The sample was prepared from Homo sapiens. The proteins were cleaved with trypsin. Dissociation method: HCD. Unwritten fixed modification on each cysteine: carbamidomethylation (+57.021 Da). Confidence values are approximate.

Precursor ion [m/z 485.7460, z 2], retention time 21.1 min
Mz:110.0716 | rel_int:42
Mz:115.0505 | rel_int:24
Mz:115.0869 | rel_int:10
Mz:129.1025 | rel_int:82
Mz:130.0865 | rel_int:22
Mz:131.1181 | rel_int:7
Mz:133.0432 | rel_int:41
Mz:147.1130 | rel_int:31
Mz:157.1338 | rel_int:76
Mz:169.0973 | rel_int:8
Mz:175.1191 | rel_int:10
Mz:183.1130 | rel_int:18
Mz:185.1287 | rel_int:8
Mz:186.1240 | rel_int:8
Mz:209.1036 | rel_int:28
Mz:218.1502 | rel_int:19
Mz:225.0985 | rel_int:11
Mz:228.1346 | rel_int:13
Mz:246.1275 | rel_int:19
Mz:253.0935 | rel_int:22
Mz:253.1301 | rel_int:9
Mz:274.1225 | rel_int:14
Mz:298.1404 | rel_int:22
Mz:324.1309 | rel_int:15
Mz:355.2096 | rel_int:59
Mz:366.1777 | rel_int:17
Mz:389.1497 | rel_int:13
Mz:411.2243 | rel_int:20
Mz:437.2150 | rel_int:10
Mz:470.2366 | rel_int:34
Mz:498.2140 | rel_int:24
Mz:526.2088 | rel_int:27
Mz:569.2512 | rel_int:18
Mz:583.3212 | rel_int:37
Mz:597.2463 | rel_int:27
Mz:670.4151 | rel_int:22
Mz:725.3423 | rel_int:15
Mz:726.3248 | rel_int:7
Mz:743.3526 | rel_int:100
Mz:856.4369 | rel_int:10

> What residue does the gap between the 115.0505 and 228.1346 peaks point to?
Subtraction gives 113.0841, which matches the residue mass of leucine or isoleucine (L/I) (113.0841).

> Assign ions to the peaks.
imm(H) (110.0716), b1 (115.0505), y1-18 (129.1025), y1-17 (130.0865), imm(C(cam)) (133.0432), y1 (147.1130), int. HA (209.1036), y2 (218.1502), int. DH-28 (225.0985), b2 (228.1346), int. IC-28 (246.1275), int. DH (253.0935), int. IC (274.1225), int. DHA (324.1309), y3 (355.2096), int. LDH (366.1777), int. CLD (389.1497), int. LDHA (437.2150), y4 (470.2366), int. CLDH (526.2088), y5 (583.3212), y6-18 (725.3423), y6-17 (726.3248), y6 (743.3526), y7 (856.4369)

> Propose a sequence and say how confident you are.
{"(carb)-AICLDHAK": 0.99}

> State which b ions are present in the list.
b1 and b2.

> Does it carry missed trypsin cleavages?
None.

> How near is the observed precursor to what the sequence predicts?
The m/z calculates to 485.7424, so the error is +7.5 ppm.